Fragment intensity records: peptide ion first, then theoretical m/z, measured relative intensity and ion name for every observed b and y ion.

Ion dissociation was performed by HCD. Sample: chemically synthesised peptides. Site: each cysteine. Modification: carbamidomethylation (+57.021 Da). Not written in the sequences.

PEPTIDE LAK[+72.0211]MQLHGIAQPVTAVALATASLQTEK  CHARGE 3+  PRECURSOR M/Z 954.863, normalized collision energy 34
> 147.113, 15% y1
> 185.128, 10% b2
> 276.155, 6% y2
> 377.203, 25% y3
> 385.245, 25% b3
> 505.262, 16% y4
> 532.800, 10% b9 2+
> 568.318, 12% b10 2+
> 618.346, 10% y5
> 632.348, 23% b11 2+
> 680.874, 8% b12 2+
> 705.378, 27% y6
> 776.415, 34% y7
> 877.463, 35% y8
> 894.487, 13% b7
> 948.500, 48% y9
> 951.508, 27% b8
> 1061.584, 29% y10
> 1064.592, 38% b9
> 1132.621, 29% y11
> 1135.629, 43% b10
> 1263.688, 100% b11
> 1302.726, 9% y13
> 1459.809, 8% b13

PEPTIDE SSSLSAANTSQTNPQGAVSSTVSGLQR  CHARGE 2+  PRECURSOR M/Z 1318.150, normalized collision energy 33
> 175.071, 1% b2
> 175.119, 12% y1
> 262.103, 3% b3
> 303.178, 9% y2
> 375.187, 2% b4
> 416.262, 4% y3
> 462.219, 2% b5
> 473.283, 13% y4
> 533.257, 3% b6
> 560.315, 27% y5
> 604.294, 4% b7
> 659.383, 9% y6
> 693.870, 2% y14 2+
> 718.337, 3% b8
> 760.431, 11% y7
> 819.384, 5% b9
> 847.463, 17% y8
> 906.416, 2% b10
> 934.495, 50% y9
> 1033.564, 22% y10
> 1104.601, 15% y11
> 1161.622, 35% y12
> 1249.566, 2% b13
> 1289.681, 6% y13
> 1386.734, 100% y14
> 1500.776, 24% y15
> 1601.824, 18% y16
> 1729.883, 6% y17
> 1816.915, 8% y18
> 1917.962, 5% y19

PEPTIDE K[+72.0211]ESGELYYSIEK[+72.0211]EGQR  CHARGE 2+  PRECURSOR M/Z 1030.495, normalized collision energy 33
> 175.119, 49% y1
> 303.178, 8% y2
> 330.166, 42% b2
> 360.199, 40% y3
> 417.198, 27% b3
> 489.242, 19% y4
> 603.262, 14% b5
> 689.358, 28% y5
> 818.400, 36% y6
> 931.484, 19% y7
> 1018.516, 80% y8
> 1181.580, 100% y9
> 1344.643, 96% y10
> 1457.727, 42% y11
> 1643.791, 16% y13
> 1730.823, 22% y14

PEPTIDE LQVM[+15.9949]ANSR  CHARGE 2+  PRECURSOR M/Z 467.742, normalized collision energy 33
> 175.119, 65% y1
> 242.150, 100% b2
> 297.637, 27% y5 2+
> 376.194, 12% y3
> 447.231, 53% y4
> 594.266, 58% y5
> 693.335, 90% y6

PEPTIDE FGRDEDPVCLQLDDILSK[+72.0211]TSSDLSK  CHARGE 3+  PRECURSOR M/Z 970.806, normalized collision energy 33
> 147.113, 32% y1
> 205.097, 4% b2
> 234.145, 26% y2
> 347.229, 20% y3
> 361.198, 7% b3
> 409.177, 9% b7 2+
> 458.712, 5% b8 2+
> 462.256, 13% y4
> 476.225, 9% b4
> 549.288, 28% y5
> 605.268, 8% b5
> 636.320, 43% y6
> 720.295, 92% b6
> 737.368, 80% y7
> 817.348, 8% b7
> 916.416, 100% b8
> 937.484, 42% y8
> 1024.516, 98% y9
> 1137.600, 71% y10
> 1250.684, 16% y11
> 1365.711, 20% y12
> 1480.738, 28% y13
> 1593.822, 11% y14

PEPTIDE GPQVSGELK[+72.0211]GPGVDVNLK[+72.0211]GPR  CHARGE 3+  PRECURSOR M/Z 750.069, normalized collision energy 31
> 155.081, 39% b2
> 165.100, 1% y3 2+
> 175.119, 52% y1
> 272.172, 20% y2
> 283.140, 34% b3
> 321.700, 3% y5 2+
> 329.193, 68% y3
> 378.722, 1% y6 2+
> 382.208, 32% b4
> 428.256, 9% y7 2+
> 469.241, 14% b5
> 529.309, 49% y4
> 535.304, 1% y9 2+
> 612.341, 43% y11 2+
> 640.852, 15% y12 2+
> 642.393, 18% y5
> 655.305, 14% b7
> 697.352, 1% b14 2+
> 740.910, 10% y13 2+
> 746.886, 1% b15 2+
> 756.436, 48% y6
> 768.389, 22% b8
> 855.505, 32% y7
> 860.449, 3% b17 2+
> 968.505, 15% b9
> 970.532, 100% y8
> 1025.526, 12% b10
> 1069.600, 8% y9
> 1126.621, 21% y10
> 1179.600, 7% b12
> 1223.674, 19% y11
> 1278.669, 2% b13
> 1280.696, 29% y12
> 1393.696, 2% b14
> 1480.812, 3% y13
> 1492.764, 1% b15
> 1719.891, 1% b17

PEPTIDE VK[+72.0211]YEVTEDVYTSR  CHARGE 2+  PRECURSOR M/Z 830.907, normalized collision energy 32
> 175.119, 29% y1
> 262.151, 7% y2
> 300.192, 100% b2
> 363.199, 7% y3
> 463.255, 14% b3
> 526.262, 11% y4
> 592.298, 23% b4
> 625.330, 21% y5
> 740.357, 14% y6
> 792.414, 2% b6
> 869.400, 10% y7
> 970.448, 53% y8
> 1069.516, 39% y9
> 1135.552, 1% b9
> 1198.559, 22% y10
> 1361.622, 62% y11

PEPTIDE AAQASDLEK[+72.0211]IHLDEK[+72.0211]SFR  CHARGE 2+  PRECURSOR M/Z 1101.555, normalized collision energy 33
> 143.081, 8% b2
> 175.119, 17% y1
> 271.140, 28% b3
> 322.187, 5% y2
> 342.177, 15% b4
> 409.219, 7% y3
> 429.209, 2% b5
> 544.236, 11% b6
> 609.336, 16% y4
> 657.320, 8% b7
> 708.878, 8% y10 2+
> 738.378, 33% y5
> 773.399, 4% y11 2+
> 786.363, 8% b8
> 829.941, 9% y12 2+
> 853.405, 25% y6
> 930.971, 3% y14 2+
> 966.489, 42% y7
> 986.479, 6% b9
> 1030.518, 2% y16 2+
> 1066.037, 2% y17 2+
> 1099.563, 4% b10
> 1103.548, 100% y8
> 1216.632, 41% y9
> 1236.622, 3% b11
> 1349.706, 3% b12
> 1416.748, 26% y10
> 1464.733, 5% b13
> 1545.791, 22% y11
> 1658.875, 11% y12
> 1773.902, 9% y13
> 1860.934, 11% y14
> 1931.971, 6% y15

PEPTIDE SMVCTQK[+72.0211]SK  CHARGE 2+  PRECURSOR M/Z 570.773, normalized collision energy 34
> 147.113, 26% y1
> 219.080, 100% b2
> 234.145, 8% y2
> 318.148, 10% b3
> 434.261, 28% y3
> 562.320, 16% y4
> 663.367, 56% y5
> 823.398, 5% y6

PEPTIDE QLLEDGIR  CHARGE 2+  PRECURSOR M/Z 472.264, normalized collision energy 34
> 175.119, 66% y1
> 242.150, 8% b2
> 288.203, 23% y2
> 345.224, 100% y3
> 355.234, 5% b3
> 460.251, 43% y4
> 589.294, 74% y5
> 702.378, 97% y6
> 815.462, 13% y7

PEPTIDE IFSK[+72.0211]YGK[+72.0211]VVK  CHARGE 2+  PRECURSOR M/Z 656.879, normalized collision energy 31
> 147.113, 47% y1
> 246.181, 17% y2
> 261.160, 47% b2
> 345.250, 10% y3
> 348.192, 5% b3
> 483.287, 12% y7 2+
> 484.758, 1% b7 2+
> 526.803, 12% y8 2+
> 545.366, 6% y4
> 548.308, 3% b4
> 600.337, 12% y9 2+
> 602.387, 22% y5
> 711.371, 5% b5
> 765.451, 57% y6
> 965.567, 20% y7
> 968.509, 6% b7
> 1052.599, 100% y8
> 1199.667, 17% y9